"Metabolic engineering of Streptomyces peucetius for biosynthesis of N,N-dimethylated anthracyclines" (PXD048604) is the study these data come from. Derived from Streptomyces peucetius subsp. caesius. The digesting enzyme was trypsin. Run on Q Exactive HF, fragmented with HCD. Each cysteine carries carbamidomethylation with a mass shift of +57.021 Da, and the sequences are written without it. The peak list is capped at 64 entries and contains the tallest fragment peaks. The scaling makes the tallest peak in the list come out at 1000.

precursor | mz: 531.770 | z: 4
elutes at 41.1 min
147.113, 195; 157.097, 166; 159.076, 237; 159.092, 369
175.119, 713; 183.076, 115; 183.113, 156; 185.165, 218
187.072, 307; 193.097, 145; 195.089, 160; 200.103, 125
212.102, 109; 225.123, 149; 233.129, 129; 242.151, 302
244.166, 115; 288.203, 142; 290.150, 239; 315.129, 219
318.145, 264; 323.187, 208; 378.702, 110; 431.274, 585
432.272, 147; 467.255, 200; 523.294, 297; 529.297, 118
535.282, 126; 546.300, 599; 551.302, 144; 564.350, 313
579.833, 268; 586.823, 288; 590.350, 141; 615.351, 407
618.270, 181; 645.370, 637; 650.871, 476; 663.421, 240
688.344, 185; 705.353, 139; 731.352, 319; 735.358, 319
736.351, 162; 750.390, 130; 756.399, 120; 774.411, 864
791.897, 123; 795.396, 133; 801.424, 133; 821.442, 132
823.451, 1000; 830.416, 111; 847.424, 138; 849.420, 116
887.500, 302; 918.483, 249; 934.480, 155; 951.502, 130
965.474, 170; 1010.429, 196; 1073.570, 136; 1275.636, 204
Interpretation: AGVGEQLGHSDWLEVDQKR, probability 99%
Elemental formula: C91H142N28O31 | Share of listed intensity explained: 39% | Cleavages seen: 10 of 18 | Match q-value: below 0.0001
Matched peaks:
147.113, 195 ?; 157.097, 166 ?; 159.076, 237 ?; 159.092, 369 imm. W
175.119, 713 y1; 183.076, 115 ?; 183.113, 156 ?; 185.165, 218 ?
187.072, 307 ?; 193.097, 145 ?; 195.089, 160 ?; 200.103, 125 ?
212.102, 109 ?; 225.123, 149 ?; 233.129, 129 ?; 242.151, 302 ?
244.166, 115 ?; 288.203, 142 ?; 290.150, 239 ?; 315.129, 219 int. GEQ
318.145, 264 ?; 323.187, 208 y5 2+; 378.702, 110 y6-H2O 2+; 431.274, 585 y3
432.272, 147 ?; 467.255, 200 ?; 523.294, 297 ?; 529.297, 118 ?
535.282, 126 ?; 546.300, 599 y4; 551.302, 144 ?; 564.350, 313 ?
579.833, 268 ?; 586.823, 288 ?; 590.350, 141 ?; 615.351, 407 ?
618.270, 181 ?; 645.370, 637 y5; 650.871, 476 ?; 663.421, 240 ?
688.344, 185 ?; 705.353, 139 ?; 731.352, 319 b14-H2O 2+; 735.358, 319 y12 2+
736.351, 162 ?; 750.390, 130 ?; 756.399, 120 y6-H2O; 774.411, 864 y6
791.897, 123 y13 2+; 795.396, 133 ?; 801.424, 133 ?; 821.442, 132 ?
823.451, 1000 ?; 830.416, 111 ?; 847.424, 138 y14-NH3 2+; 849.420, 116 b9
887.500, 302 y7; 918.483, 249 ?; 934.480, 155 ?; 951.502, 130 ?
965.474, 170 ?; 1010.429, 196 ?; 1073.570, 136 y8; 1275.636, 204 y10